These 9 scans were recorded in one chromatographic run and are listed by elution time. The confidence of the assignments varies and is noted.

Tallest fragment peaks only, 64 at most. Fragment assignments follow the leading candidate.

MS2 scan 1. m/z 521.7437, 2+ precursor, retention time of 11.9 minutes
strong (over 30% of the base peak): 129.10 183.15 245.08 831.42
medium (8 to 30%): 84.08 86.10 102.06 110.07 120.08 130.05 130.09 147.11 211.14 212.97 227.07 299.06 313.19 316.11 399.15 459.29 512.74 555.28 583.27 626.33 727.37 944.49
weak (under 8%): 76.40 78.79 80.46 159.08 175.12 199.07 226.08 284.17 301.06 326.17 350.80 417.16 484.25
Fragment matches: y1 = 147.11, y2 = 284.17, y4 = 484.25, y5 = 555.28, y6 = 626.33, y7 = 727.37, b2 = 245.08, b3 = 316.11, b4 = 417.16, y1-H2O = 129.10, y1-NH3 = 130.09, b2-H2O = 227.07, b4-H2O = 399.15, precursor-H2O²⁺ = 512.74, immonium K-NH3 = 84.08, immonium E = 102.06, immonium H = 110.07
Assignment: [Formyl]-SEATAAAEHK (fairly high, 90%)
Monoisotopic mass: 1041.4727 Da
Observed mass: 1041.473 Da
Order not shown by the fragments: S1-E2, A7-E8

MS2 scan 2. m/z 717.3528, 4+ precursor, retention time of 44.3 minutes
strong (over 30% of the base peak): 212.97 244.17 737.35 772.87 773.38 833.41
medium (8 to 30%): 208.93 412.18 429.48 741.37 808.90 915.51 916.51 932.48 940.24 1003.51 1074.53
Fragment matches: y2 = 244.17, y14²⁺ = 737.35, y15²⁺ = 772.87, b8 = 833.41, b9 = 932.48, b10 = 1003.51, y15²⁺+i = 773.38
Assignment: KEGGQYGLVAAC[Propionamide]AAGGQGHAM[Oxidation]IVEAYPK as its M+3 isotope (low, 60%)
Observed mass: 2865.382 Da (M+3 peak)

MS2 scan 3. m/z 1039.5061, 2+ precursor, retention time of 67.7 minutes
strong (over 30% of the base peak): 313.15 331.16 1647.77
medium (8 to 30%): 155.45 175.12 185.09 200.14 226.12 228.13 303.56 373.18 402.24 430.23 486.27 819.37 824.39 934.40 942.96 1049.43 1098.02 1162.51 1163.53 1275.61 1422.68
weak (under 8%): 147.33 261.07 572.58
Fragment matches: y1 = 175.12, y6 = 819.37, y7 = 934.40, y8 = 1049.43, y9 = 1162.51, y10 = 1275.61, y11 = 1422.68, y13 = 1647.77, y13²⁺ = 824.39, b3 = 331.16, b4 = 430.23, b2-H2O = 185.09, b3-H2O = 313.15, internal-QV-CO = 200.14, internal-PQ = 226.12, internal-QV = 228.13, internal-PQF = 373.18
Assignment: TTQVPQFILDDC[Propionamide]IQNDR as its M+1 isotope (high, 99%)
Monoisotopic mass: 2075.9946 Da
Observed mass: 2076.998 Da (M+1 peak)
Order not shown by the fragments: T1-Q3, P5-Q6, C12-D16

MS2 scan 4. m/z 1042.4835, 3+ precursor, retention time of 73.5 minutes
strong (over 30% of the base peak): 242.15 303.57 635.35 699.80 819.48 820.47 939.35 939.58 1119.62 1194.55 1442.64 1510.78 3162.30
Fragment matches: y5 = 635.35, y7 = 819.48, y10 = 1119.62, b3 = 242.15
Assignment: VAAPEGYDC[Propionamide]YFDNVGGEFSNVAITQMKK as its M+1 isotope (very low, 35%) or VAAPEGYDC[Propionamide]YFDN[Deamidated]VGGEFSNVAITQMKK (very low, 20%)
The extra dalton could be deamidation or an isotope peak.
Observed mass: 3124.429 Da (M+1 peak)

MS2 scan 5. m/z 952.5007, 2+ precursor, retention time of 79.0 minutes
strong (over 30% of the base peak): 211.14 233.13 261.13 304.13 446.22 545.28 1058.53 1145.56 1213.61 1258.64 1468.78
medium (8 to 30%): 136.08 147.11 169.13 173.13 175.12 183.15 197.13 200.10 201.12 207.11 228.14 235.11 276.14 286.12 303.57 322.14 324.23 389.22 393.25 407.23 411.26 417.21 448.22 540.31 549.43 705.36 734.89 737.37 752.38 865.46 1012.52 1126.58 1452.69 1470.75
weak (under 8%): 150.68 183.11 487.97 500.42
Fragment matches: y1 = 175.12, y3 = 446.22, y4 = 545.28, y9 = 1058.53, y10 = 1145.56, y11 = 1258.64, y13 = 1468.78, y13²⁺ = 734.89, b2 = 235.11, b3 = 322.14, b3-H2O = 304.13, b4-H2O = 417.21, a2 = 207.11, internal-VP-CO = 169.13, internal-SL-CO = 173.13, internal-SL-H2O = 183.11, internal-LP-CO = 183.15, internal-VP = 197.13, internal-SL = 201.12, internal-LP = 211.14, internal-LPL = 324.23, internal-SLPL = 411.26
Assignment: FSSLPLLSPSLTDVPC[Propionamide]R as its M+1 isotope (high, 99%)
Monoisotopic mass: 1901.9921 Da
Observed mass: 1902.987 Da (M+1 peak)
Order not shown by the fragments: F1-S2, P5-L6, P9-D13, P15-C16

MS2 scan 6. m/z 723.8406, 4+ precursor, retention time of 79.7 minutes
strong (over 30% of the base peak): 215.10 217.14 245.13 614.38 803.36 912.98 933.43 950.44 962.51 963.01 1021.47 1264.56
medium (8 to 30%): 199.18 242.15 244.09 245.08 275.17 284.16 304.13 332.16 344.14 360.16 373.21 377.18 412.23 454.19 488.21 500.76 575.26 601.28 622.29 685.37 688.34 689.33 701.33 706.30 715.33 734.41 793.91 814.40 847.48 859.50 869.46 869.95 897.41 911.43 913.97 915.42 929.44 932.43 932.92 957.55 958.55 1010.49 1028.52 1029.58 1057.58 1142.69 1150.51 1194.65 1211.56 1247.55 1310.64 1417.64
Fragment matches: y3 = 275.17, y4 = 412.23, y5 = 575.26, y6 = 688.34, y7 = 803.36, y8 = 950.44, y9 = 1021.47, y10 = 1150.51, y11 = 1264.56, y12²⁺ = 689.33, y16²⁺ = 932.92, y16³⁺ = 622.29, b2 = 215.10, b3 = 344.14, b8 = 915.42, b9 = 1028.52, y8-H2O = 932.43, y8-NH3 = 933.43, y11-NH3 = 1247.55, b8-H2O = 897.41, b9-H2O = 1010.49, internal-PFD = 360.16, internal-PFDQ = 488.21
Assignment: VDEFVTHSLPFDQINEAFDLM[Dioxidation]HAGK (fairly high, 90%)
Monoisotopic mass: 2891.3436 Da
Observed mass: 2891.333 Da
Order not shown by the fragments: V1-D2, F4-S8, P10-Q13, A23-K25

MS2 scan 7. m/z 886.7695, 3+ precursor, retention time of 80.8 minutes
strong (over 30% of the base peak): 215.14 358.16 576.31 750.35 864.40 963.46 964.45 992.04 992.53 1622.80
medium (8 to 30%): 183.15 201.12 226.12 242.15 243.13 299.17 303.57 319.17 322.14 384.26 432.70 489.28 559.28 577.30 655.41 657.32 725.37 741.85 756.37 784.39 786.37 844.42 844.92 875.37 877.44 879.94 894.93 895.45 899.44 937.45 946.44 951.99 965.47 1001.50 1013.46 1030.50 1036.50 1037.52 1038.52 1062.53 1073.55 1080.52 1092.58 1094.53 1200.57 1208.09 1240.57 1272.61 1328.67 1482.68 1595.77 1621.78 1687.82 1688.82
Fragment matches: y3 = 319.17, y5 = 489.28, y6 = 576.31, y7 = 750.35, y8 = 864.40, y8²⁺ = 432.70, y9 = 963.46, y10 = 1062.53, y15 = 1621.78, y16²⁺ = 879.94, y21²⁺ = 1208.09, y22²⁺ = 1272.61, b2 = 243.13, b3 = 358.16, b5 = 657.32, b6 = 786.37, b7 = 899.44, b8 = 1036.50, b12 = 1482.68, b12²⁺ = 741.85, b13 = 1595.77, y6-NH3 = 559.28, y9-NH3 = 946.44, a2 = 215.14
Assignment: IEDLWELHPSFDIVVNC[Propionamide]SGLGSR as its M+1 isotope (high, 99%)
Monoisotopic mass: 2656.2955 Da
Observed mass: 2657.287 Da (M+1 peak)
Order not shown by the fragments: L4-W5, P9-D12, G19-L20, G21-R23

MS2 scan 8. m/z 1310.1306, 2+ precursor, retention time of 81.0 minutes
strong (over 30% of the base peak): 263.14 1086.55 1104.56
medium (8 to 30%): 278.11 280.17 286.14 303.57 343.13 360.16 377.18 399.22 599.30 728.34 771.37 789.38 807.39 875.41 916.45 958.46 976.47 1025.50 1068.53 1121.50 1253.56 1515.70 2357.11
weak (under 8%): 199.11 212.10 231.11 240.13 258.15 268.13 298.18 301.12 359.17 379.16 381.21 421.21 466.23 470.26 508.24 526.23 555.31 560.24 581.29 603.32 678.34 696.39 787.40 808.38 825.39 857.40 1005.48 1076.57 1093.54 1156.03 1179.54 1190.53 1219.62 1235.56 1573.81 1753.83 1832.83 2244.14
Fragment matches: y2 = 263.14, y3 = 377.18, y13 = 1515.70, b2 = 258.15, b3 = 421.21, b4 = 508.24, b6 = 678.34, b7 = 807.39, b9 = 1005.48, b10 = 1104.56, b15 = 1573.81, b15²⁺ = 787.40, b17²⁺ = 916.45, b21 = 2357.11, y3-H2O = 359.17, y3-NH3 = 360.16, b2-H2O = 240.13, b5-H2O = 603.32, b7-H2O = 789.38, b10-H2O = 1086.55, internal-PT = 199.11, internal-NP = 212.10, internal-PST-H2O = 268.13, internal-YN = 278.11, internal-PTV-H2O = 280.17, internal-PST = 286.14, internal-PTV = 298.18, internal-TYN = 379.16, internal-PSTI = 399.22, internal-PSTIA = 470.26, internal-FTYN = 526.23, internal-PSTIAE = 599.30
Assignment: EKYSIGEPTVPSTIAEEFTYNPF (high, 99%)
Monoisotopic mass: 2618.2428 Da
Observed mass: 2618.247 Da
Termini: one end was not made by the enzyme
Order not shown by the fragments: E1-K2, I5-G6, P8-T9, P11-A15, F18-Y20, P22-F23

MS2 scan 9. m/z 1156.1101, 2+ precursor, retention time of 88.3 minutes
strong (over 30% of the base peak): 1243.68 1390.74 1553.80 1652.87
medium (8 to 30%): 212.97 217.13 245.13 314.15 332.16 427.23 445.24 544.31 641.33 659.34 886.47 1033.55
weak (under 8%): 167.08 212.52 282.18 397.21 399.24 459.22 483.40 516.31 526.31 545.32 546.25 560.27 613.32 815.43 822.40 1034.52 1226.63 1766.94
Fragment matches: y7 = 815.43, y8 = 886.47, y9 = 1033.55, y11 = 1243.68, y12 = 1390.74, y13 = 1553.80, y14 = 1652.87, b4 = 459.22, b5 = 546.25, b6 = 659.34, y11-NH3 = 1226.63, b6-H2O = 641.33, internal-PF-CO = 217.13, internal-PF = 245.13, internal-PFS-H2O = 314.15, internal-PFS = 332.16, internal-PFSI = 445.24, internal-PFSIV = 544.31
Assignment: DVPFSIVYFPLFANLNELGR (fairly high, 90%)
Monoisotopic mass: 2310.2049 Da
Observed mass: 2310.206 Da
Order not shown by the fragments: D1-F4, P10-L11, N14-R20

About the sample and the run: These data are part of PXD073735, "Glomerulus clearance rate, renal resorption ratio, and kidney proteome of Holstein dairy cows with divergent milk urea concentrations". This one is from Bos taurus. The sample: strain: German Holstein; material: kidney cortex and medulla; medium: total mixed ration, 15% crude protein. The sample was digested using trypsin. The mass spectrometer was Q Exactive HF.